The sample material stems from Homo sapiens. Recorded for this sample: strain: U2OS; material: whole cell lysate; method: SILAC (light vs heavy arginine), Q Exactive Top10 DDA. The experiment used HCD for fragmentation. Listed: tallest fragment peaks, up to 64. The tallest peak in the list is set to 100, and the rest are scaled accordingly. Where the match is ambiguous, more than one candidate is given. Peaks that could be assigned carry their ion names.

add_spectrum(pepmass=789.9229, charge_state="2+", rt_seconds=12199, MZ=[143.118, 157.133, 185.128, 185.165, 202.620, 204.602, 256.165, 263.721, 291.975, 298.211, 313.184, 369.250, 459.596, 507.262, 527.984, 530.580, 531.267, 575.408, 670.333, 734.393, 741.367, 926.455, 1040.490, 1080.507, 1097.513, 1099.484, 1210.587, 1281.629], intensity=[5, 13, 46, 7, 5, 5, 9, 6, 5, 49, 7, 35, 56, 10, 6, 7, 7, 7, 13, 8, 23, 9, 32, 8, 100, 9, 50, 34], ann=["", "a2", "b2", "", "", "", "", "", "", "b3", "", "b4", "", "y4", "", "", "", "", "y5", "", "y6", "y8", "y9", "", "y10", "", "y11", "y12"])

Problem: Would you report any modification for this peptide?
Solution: No reportable modification.

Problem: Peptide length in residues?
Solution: Its length is 15 residues.

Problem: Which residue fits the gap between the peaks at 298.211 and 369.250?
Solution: They sit 71.039 apart, and that matches alanine (A) (residue mass 71.037).

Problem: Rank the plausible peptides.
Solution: {"ALIALGNNAAYAFNR": "99%"}

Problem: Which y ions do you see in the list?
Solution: y4, y5, y6, y8, y9, y10, y11 and y12.

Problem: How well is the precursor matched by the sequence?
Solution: The mass error is -0.1 ppm, as the calculated m/z is 789.9230.